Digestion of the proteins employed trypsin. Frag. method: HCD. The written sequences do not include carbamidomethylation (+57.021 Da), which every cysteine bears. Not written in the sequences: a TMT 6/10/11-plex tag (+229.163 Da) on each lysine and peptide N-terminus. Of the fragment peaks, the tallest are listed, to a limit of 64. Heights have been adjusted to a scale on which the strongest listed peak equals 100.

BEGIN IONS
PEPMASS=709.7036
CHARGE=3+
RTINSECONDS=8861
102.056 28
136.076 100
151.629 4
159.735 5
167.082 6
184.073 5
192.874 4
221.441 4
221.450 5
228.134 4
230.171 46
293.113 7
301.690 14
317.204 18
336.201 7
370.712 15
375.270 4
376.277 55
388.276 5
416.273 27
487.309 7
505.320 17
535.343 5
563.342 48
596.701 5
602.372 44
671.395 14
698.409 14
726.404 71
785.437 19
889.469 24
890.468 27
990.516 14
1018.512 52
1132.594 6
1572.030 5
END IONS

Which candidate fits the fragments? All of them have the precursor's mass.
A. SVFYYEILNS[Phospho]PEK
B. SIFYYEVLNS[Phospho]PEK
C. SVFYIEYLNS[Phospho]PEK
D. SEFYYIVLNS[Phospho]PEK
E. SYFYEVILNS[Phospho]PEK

A
The b and y ions that match come to 10 for A, 5 for B, 8 for C, 5 for D and 6 for E.

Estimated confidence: confident, 99%
Annotation:
| m/z | ion |
|---|---|
| 376.277 | y1 |
| 505.320 | y2 |
| 602.372 | y3 |
| 301.690 | y3(2+) |
| 317.204 | b1 |
| 416.273 | b2 |
| 563.342 | b3 |
| 726.404 | b4 |
| 889.469 | b5 |
| 1018.512 | b6 |
| 487.309 | y2-18 |
| 671.395 | y4-98 |
| 336.201 | y4-98(2+) |
| 785.437 | y5-98 |
| 388.276 | a2 |
| 535.343 | a3 |
| 698.409 | a4 |
| 990.516 | a6 |
| 228.134 | LN internal |
| 293.113 | YE internal |
| 102.056 | immonium E |
| 136.076 | immonium Y |
| 230.171 | cleaved tag |
| 890.468 | b5 isotope |